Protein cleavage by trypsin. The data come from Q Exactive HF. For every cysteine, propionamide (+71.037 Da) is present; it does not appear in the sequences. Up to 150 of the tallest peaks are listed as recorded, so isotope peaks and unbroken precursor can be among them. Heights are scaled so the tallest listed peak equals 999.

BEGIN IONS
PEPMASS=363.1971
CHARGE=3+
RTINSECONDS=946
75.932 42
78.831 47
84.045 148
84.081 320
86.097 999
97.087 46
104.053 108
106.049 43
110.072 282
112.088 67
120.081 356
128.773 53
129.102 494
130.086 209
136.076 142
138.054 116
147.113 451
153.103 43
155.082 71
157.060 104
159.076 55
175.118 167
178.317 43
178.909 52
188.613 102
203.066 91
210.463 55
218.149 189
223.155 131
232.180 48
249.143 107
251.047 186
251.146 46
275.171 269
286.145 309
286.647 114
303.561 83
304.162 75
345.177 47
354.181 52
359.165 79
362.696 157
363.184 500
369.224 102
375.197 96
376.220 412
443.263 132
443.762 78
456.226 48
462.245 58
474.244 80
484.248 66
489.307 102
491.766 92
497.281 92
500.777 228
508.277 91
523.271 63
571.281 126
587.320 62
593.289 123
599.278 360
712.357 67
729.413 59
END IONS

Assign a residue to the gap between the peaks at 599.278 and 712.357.
The step is 113.079; leucine or isoleucine (L/I) has residue mass 113.084 and matches it.

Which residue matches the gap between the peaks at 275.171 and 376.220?
The match is threonine (T): gap 101.049, residue mass 101.048.

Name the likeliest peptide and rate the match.
SDRPE[+14.0157]LTGAK
Confidence: probable
Other possibilities: none close

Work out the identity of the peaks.
147.11 -> y1; 218.15 -> y2; 275.17 -> y3; 376.22 -> y4; 188.61 -> y4++; 489.31 -> y5; 729.41 -> y7; 443.26 -> y8++; 500.78 -> y9++; 203.07 -> b2; 359.17 -> b3; 456.23 -> b4; 599.28 -> b5; 712.36 -> b6; 129.10 -> y1-H2O; 130.09 -> y1-NH3; 491.77 -> y9-H2O++; 571.28 -> a5; 159.08 -> int. TG; 84.08 -> imm(K-NH3); 86.10 -> imm(L/I); 112.09 -> imm(R-NH3); 443.76 -> y8++ iso1